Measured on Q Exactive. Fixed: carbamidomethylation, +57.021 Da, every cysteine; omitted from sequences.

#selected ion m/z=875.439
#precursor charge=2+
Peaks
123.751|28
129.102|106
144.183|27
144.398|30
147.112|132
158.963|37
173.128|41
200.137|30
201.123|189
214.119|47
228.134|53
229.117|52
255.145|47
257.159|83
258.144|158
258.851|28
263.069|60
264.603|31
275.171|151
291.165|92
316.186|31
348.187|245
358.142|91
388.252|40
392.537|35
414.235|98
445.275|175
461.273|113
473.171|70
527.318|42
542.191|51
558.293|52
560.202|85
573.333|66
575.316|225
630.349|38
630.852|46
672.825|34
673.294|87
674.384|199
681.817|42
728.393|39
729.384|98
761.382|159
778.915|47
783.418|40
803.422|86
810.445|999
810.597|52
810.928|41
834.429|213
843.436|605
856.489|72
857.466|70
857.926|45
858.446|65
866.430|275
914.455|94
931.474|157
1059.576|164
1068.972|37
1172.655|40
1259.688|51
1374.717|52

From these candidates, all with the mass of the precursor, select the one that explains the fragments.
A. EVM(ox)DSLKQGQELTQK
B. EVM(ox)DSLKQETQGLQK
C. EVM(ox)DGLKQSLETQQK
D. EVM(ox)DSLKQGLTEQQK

B - EVM(ox)DSLKQETQGLQK. Counting the matched b and y ions gives 12 for A, 16 for B, 8 for C and 12 for D.

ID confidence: near certain
Fragment matches:
147.11: y1
275.17: y2
388.25: y3
445.28: y4
573.33: y5
674.38: y6
803.42: y7
931.47: y8
1059.58: y9
1172.66: y10
1259.69: y11
630.35: y11^2
1374.72: y12
761.38: y13^2
229.12: b2
681.82: b12^2
129.10: y1-H2O
257.16: y2-H2O
258.14: y2-NH3
914.46: y8-NH3
729.38: y13-CH4SO^2
358.14: b3-H2O
473.17: b4-H2O
560.20: b5-H2O
201.12: a2
843.44: prec-CH4SO^2
866.43: prec-H2O^2
263.07: int(M(ox)D)
630.85: y11^2 M+1